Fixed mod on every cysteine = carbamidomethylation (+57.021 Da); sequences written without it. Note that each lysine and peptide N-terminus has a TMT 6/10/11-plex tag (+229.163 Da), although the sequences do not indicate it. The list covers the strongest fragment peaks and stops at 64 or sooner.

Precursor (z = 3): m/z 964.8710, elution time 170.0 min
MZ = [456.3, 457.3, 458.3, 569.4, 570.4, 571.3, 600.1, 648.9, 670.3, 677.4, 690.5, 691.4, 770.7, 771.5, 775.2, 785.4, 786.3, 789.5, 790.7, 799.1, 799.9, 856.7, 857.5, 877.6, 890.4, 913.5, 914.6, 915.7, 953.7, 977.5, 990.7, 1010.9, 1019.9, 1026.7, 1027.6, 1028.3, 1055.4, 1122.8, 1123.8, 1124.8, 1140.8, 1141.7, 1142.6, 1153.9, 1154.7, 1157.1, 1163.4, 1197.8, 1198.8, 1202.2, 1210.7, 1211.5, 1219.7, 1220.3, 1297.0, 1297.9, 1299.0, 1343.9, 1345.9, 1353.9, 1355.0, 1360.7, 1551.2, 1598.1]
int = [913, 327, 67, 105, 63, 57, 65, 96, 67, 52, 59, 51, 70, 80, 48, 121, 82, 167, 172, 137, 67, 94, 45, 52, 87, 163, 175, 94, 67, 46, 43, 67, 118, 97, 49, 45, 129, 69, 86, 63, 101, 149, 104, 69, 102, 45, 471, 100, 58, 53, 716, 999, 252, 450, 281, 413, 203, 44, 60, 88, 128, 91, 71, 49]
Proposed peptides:
#1 ISFLVTSYGVGPVSTELGADTLPLAR 0.99
Formula: C129[13C]4H215N30[15N]O40
Monoisotopic mass: 2891.5847 Da
Backbone bonds with an ion: 16 of 25
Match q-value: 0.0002
Observed mass: 2891.591 Da
Peaks accounted for: y4 at 456.3; y5 at 569.4; y6 at 670.3; y7 at 785.4; y8 at 856.7; y9 at 913.5; y10 at 1026.7; y13 at 1343.9; y15++ at 770.7; y16++ at 799.1; b4 at 690.5; b5 at 789.5; b6 at 890.4; b7 at 977.5; b8 at 1140.8; b9 at 1197.8; b10 at 1297.0; b10++ at 648.9; b11 at 1353.9; b17++ at 990.7; b5-H2O at 771.5; b8-H2O at 1122.8; y4 isotope at 457.3; y10 isotope at 1027.6; b9 isotope at 1198.8

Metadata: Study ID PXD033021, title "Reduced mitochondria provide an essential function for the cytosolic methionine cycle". Species sampled: Paratrimastix pyriformis. For digestion, trypsin was used. How were the spectra acquired? On Orbitrap Fusion, using CID. Fragment m/z values are accurate only to about 0.5.